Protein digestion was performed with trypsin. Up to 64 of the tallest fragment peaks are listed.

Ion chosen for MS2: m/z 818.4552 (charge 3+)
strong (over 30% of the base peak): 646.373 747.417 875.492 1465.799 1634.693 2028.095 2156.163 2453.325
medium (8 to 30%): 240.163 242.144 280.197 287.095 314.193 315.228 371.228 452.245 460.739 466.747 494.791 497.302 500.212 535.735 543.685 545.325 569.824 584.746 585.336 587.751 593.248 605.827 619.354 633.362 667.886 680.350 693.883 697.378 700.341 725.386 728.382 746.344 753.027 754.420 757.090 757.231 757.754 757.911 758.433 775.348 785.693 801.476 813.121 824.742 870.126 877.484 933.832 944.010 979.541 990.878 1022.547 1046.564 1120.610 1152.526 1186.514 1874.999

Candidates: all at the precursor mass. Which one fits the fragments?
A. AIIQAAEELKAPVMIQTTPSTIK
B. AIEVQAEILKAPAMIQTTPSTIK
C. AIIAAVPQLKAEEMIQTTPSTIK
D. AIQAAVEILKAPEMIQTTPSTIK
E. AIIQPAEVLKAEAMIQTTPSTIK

A, sequence AIIQAAEELKAPVMIQTTPSTIK.

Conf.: confident
Annotated peaks: 280.20 is b3-H2O, 371.23 is int(ELK), 494.79 is y9++, 497.30 is b5, 545.33 is y5, 569.82 is b11++, 646.37 is y6, 667.89 is b13++, 680.35 is b7-NH3, 693.88 is y13++, 697.38 is b7, 747.42 is y7, 875.49 is y8, 1120.61 is b11-H2O, 1465.80 is b14, 2028.10 is y19, 2156.16 is y20